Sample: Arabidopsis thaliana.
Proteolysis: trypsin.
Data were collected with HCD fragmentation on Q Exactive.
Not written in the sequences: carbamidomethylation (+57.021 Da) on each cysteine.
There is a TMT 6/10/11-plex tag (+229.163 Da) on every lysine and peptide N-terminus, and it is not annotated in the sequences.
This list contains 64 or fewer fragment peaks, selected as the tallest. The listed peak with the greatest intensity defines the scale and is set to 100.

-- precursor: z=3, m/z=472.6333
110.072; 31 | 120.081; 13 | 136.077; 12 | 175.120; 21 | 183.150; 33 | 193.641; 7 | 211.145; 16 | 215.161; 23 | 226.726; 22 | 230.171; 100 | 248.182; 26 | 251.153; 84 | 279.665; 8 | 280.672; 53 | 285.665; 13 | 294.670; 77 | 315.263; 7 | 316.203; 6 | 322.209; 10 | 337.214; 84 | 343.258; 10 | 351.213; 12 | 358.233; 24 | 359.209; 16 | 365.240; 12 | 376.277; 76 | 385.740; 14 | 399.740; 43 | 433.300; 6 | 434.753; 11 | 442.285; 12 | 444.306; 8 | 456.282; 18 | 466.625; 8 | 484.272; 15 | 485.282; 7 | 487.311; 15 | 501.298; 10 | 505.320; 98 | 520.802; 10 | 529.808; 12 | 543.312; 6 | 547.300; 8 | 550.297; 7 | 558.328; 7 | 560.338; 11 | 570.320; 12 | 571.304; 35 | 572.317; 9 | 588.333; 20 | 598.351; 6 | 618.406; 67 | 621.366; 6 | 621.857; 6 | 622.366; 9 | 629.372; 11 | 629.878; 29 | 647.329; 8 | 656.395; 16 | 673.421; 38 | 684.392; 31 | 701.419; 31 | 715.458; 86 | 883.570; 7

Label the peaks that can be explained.
ion	m/z
y1 +K	376.277
y2 +E	505.320
y3 +L	618.406
y4 +P	715.458
y4²⁺	358.233
y2-H2O	487.311
precursor-H2O³⁺	466.625
tag ion	230.171

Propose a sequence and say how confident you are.
SPSLSPLEK
Confidence: 95%

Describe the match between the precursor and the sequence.
theoretical_mz=472.6219; error=+24.2 ppm.

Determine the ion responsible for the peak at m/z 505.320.
The peak at m/z 505.320 is assigned to y2, which represents the last 2 residues (EK), charge 1+.

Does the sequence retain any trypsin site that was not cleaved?
There are none.